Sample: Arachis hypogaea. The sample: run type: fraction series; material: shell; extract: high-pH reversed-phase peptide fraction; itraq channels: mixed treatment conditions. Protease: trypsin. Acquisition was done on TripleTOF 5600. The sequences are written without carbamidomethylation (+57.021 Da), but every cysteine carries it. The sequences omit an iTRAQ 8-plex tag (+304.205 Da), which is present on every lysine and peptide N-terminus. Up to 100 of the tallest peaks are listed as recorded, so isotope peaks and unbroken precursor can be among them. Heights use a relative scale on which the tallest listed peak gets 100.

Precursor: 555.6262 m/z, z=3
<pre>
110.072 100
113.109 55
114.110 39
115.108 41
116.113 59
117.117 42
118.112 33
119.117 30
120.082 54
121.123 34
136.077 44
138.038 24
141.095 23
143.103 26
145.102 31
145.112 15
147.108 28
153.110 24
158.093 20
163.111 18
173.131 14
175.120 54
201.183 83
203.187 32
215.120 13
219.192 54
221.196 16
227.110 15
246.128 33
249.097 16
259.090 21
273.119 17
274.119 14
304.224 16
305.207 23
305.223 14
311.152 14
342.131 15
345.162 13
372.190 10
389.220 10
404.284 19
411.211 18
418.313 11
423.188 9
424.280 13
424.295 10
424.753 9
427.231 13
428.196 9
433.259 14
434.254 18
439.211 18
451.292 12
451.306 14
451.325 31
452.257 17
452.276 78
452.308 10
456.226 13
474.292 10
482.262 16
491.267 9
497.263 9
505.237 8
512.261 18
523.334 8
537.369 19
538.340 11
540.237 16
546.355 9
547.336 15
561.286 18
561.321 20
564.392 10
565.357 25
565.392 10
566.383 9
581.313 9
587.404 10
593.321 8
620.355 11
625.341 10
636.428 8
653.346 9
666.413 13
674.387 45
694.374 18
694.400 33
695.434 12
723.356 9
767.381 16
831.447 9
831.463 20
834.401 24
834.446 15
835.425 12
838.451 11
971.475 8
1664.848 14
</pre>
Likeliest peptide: FIEHCLATVDR
ID confidence: confident, 99%
Mods: only the fixed ones; Molecular formula: C66[13C]7H117N20[15N]O21S; Precursor error: -5.5 ppm; Explained intensity: 38%; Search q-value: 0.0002; Observed mass: 1663.857 Da; Residues whose order the peaks leave open: A7-T8, V9-D10
Fragment ions:
Imm-H 110.072
b1 452.276
tag reporter 116.113
tag reporter 113.109
y1 175.120
y6 674.387
tag reporter 117.117
tag reporter 115.108
tag reporter 114.110
tag reporter 118.112
b3 694.400
tag reporter 119.117
b2 565.357
y7 834.401
y1-NH3 158.093
b4 831.463
a2 537.369
y5 561.286
y2-NH3 273.119
a3 666.413
a1 424.280
y3 389.220
y3-NH3 372.190
y8 971.475